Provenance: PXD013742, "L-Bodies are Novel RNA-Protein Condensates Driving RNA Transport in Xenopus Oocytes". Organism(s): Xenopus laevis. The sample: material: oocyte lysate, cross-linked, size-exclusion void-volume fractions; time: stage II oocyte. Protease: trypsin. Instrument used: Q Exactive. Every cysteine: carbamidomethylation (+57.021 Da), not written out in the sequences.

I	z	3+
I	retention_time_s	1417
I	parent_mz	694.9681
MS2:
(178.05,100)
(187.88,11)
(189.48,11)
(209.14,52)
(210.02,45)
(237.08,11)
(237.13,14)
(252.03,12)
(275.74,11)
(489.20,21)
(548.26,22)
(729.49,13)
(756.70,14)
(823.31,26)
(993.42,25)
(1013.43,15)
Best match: HVAECHQDLAVCDVCNR
Confidence: fairly high, 90%
Elemental formula: C82H131N29O29S3 | Calculated mass: 2081.8830 Da | Intensity explained: 40% | Neutral mass: 2081.882 Da
Peak labels: 548.26 is y4; 823.31 is y6 +CD; 993.42 is y8 +AV; 237.13 is b2 +HV; 489.20 is b8 2+; 209.14 is a2